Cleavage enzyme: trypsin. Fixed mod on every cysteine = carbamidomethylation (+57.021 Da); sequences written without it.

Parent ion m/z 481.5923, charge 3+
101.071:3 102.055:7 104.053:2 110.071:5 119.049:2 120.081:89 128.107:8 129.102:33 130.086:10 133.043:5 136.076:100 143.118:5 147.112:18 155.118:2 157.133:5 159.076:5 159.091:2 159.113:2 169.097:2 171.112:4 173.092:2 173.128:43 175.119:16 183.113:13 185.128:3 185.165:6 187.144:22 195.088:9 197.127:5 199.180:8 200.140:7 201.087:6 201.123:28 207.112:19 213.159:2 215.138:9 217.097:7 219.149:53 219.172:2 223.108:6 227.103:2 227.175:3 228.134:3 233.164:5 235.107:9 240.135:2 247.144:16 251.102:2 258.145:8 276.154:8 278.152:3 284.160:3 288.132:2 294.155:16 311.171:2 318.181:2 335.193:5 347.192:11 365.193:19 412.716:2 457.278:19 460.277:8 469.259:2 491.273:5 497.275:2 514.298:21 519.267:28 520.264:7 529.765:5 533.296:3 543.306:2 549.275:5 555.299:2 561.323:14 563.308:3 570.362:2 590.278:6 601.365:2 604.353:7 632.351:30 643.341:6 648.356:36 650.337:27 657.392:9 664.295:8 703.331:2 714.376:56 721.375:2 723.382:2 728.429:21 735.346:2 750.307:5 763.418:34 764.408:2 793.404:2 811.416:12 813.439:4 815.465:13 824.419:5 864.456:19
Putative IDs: {"GHVAPGLYSTLAEK": 0.99}
Formula: C65H103N17O20
Theoretical neutral mass: 1441.7565 Da
Mass error: -1.0 ppm
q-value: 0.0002
Measured neutral mass: 1441.755 Da
Order taken from the database: G1-H2, P5-G6
Fragment matches: 102.055 imm E, 110.071 imm H, 129.102 y1-H2O, 130.086 y1-NH3, 136.076 imm Y, 147.112 y1, 195.088 b2, 258.145 y2-H2O, 276.154 y2, 294.155 b3, 347.192 y3, 365.193 b4, 460.277 y4, 491.273 a6, 519.267 b6, 543.306 y5-H2O, 561.323 y5, 604.353 a7, 632.351 b7, 648.356 y6, 793.404 y7-H2O, 811.416 y7